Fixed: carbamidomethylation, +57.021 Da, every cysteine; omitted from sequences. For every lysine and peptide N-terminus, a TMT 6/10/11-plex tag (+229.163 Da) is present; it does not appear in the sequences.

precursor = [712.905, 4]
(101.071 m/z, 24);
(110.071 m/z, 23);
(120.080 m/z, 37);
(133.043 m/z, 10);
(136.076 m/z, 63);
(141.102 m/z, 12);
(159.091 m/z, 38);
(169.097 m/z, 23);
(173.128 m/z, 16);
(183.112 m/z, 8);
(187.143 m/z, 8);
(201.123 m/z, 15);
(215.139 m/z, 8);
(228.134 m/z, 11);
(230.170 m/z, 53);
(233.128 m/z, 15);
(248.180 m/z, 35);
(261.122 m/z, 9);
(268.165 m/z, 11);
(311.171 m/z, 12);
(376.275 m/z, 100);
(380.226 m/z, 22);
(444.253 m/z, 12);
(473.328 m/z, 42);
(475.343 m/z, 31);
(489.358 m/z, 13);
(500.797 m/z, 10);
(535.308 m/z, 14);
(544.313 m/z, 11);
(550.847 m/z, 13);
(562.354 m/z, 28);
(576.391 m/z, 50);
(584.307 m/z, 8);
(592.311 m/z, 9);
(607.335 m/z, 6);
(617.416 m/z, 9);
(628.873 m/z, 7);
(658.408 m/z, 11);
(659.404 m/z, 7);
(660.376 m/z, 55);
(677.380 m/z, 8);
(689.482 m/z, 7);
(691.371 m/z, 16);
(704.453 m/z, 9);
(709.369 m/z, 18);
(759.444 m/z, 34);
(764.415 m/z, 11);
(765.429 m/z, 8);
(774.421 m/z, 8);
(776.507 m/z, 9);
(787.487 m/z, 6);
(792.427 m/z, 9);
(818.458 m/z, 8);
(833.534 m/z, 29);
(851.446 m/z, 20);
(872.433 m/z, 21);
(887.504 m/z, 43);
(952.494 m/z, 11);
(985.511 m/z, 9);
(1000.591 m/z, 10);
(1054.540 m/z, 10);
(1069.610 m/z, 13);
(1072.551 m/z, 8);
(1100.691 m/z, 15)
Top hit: TISEVQLSVSAGSPYPAVGSLTVK
Assignment confidence: 0.90
Explained intensity: 46% | Backbone bonds with an ion: 11 of 23 | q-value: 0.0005 | Stretches of unproven order: T1-E4, S8-Y15, P16-V18
What each peak is:
imm(Q)	101.071
imm(Y)	136.076
internal AVG	228.134
whole tag	230.170
internal PAV	268.165
y_1	376.275
y_2	475.343
y_9(2+)	550.847
y_3	576.391
b_4	660.376
y_4	689.482
b_5	759.444
y_5	776.507
y_6	833.534
b_6	887.504
b_7	1000.591
b_8-H2O	1069.610
y_9	1100.691

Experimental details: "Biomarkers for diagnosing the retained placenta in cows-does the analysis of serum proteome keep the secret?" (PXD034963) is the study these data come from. In terms of species, the sample is from Bos taurus. The study asked whether the serum proteome of dairy cows reveals biomarkers of retained placenta. Serum collected 12-24 h after calving from 9 cows with retained placenta and 6 with physiologic puerperium was compared by TMT-labelled LC-MS/MS, with each run holding five samples plus a pooled internal standard. Sample details: material: serum; time: 12-24 h after calving; mixed groups: retained placenta and physiologic puerperium samples plus pooled internal standard. Protease for the digest: trypsin. The instrument in this experiment was Q Exactive.